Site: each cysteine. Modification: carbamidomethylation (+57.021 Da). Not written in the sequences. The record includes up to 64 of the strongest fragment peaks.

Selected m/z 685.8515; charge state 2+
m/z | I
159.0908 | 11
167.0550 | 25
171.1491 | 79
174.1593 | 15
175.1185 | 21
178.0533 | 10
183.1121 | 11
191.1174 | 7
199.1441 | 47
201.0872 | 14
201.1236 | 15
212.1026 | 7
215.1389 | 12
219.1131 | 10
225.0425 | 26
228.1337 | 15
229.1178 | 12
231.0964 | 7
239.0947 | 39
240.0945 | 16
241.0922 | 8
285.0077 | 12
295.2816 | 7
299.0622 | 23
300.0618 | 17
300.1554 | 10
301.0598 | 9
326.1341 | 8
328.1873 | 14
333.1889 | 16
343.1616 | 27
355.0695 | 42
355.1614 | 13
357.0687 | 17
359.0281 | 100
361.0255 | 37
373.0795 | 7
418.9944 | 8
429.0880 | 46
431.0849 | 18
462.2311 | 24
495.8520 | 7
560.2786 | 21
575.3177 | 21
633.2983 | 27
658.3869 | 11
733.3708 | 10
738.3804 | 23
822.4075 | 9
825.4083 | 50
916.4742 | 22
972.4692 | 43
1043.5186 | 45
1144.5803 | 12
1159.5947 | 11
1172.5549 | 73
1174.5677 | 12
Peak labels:
175.1185,y1
333.1889,y3
462.2311,y4
575.3177,y5
738.3804,y6
825.4083,y7
972.4692,y8
1043.5186,y9
1172.5549,y10
199.1441,b2
328.1873,b3
171.1491,a2
300.1554,int VEA
ID: VVEAFSYLETGR - firm
Elemental formula: C62H95N15O20 | Mass error: +0.5 ppm | Measured neutral mass: 1369.688 Da | Stretches of unproven order: T10-G11

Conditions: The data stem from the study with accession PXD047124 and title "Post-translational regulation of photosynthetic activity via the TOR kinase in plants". This sample is of Nicotiana benthamiana origin. Recorded for this sample: material: leaf; treatment: biotin labelling; time: 30 min; extract: streptavidin enrichment of biotinylated proteins. The sample was digested using trypsin. Acquisition details: instrument Q Exactive, fragmentation HCD.